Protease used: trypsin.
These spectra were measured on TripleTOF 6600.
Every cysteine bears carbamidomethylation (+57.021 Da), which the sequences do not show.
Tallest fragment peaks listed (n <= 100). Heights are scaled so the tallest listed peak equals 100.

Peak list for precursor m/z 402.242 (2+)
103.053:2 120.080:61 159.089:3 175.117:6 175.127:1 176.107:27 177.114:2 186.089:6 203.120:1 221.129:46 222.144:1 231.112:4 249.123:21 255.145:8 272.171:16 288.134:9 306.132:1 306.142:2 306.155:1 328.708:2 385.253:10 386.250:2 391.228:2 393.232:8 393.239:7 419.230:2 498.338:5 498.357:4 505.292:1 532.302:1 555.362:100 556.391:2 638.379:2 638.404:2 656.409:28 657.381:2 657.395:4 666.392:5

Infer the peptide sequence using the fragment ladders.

With a charge of 2+, the precursor at m/z 402.242 amounts to 802.469 Da as a neutral molecule.

The y-ion series, read from the C-terminus, with a start of 19.018 (water plus a proton):
y1 175.117: +156.099 = R
y2 272.171: +97.054 = P
y3 385.253: +113.082 = L/I
y4 498.338: +113.085 = L/I
y5 555.362: +57.024 = G
y6 656.409: +101.047 = T
MH+ minus the last y ion: 147.07 = F

b ions read from the N-terminal end; the starting point is a proton (1.007):
b2 249.123: +248.116 = possibly F + T (order not shown)
b3 306.142: +57.019 = G
b4 419.230: +113.088 = L/I
b5 532.302: +113.072 = L/I
Step from the final b ion to the whole peptide (MH+ - H2O): 253.16 = possibly P + R (order not shown)

With a calculated mass of 802.470 Da, FTGLIPR is the matched peptide. The masses do not tell L from I, so that choice is not read from the ladders.

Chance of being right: 99%
Matched peaks:
- immonium F, 120.08
- y1, 175.12
- a2, 221.13
- b2-H2O, 231.11
- b2, 249.12
- y2-NH3, 255.15
- y2, 272.17
- b3-H2O, 288.13
- b3, 306.14
- y6^2+, 328.71
- y3, 385.25
- y3 iso1, 386.25
- a4, 391.23
- precursor-H2O^2+, 393.24
- b4, 419.23
- y4, 498.34
- b5, 532.30
- y5, 555.36
- y6-H2O, 638.40
- y6, 656.41